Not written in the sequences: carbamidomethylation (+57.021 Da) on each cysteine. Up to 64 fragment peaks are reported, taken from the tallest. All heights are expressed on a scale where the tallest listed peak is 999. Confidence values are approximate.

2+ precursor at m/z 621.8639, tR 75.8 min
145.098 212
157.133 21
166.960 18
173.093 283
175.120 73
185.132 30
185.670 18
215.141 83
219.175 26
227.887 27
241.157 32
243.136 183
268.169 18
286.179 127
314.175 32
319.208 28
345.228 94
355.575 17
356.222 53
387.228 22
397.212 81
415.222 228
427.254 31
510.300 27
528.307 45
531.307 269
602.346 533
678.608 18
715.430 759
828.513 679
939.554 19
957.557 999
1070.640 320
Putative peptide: TAIEILAWGLR 0.99
Chemical formula: C58H95N15O15 | Monoisotopic mass: 1241.7132 Da | Mass error: +0.0 ppm | Matched intensity: 96% | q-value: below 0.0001 | Observed mass: 1241.713 Da | Order taken from the database: T1-A2, G9-L10
Peak assignments:
* 145.098 = a2
* 157.133 = internal AI-28
* 173.093 = b2
* 175.120 = y1
* 185.132 = internal AI
* 215.141 = internal IE-28
* 243.136 = internal IE
* 268.169 = b3-18
* 286.179 = b3
* 314.175 = internal AIE
* 345.228 = y3
* 356.222 = internal IEI
* 387.228 = a4
* 397.212 = b4-18
* 415.222 = b4
* 510.300 = b5-18
* 528.307 = b5
* 531.307 = y4
* 602.346 = y5
* 715.430 = y6
* 828.513 = y7
* 939.554 = y8-18
* 957.557 = y8
* 1070.640 = y9

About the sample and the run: Organism of origin: Homo sapiens. The proteins underwent trypsin digestion.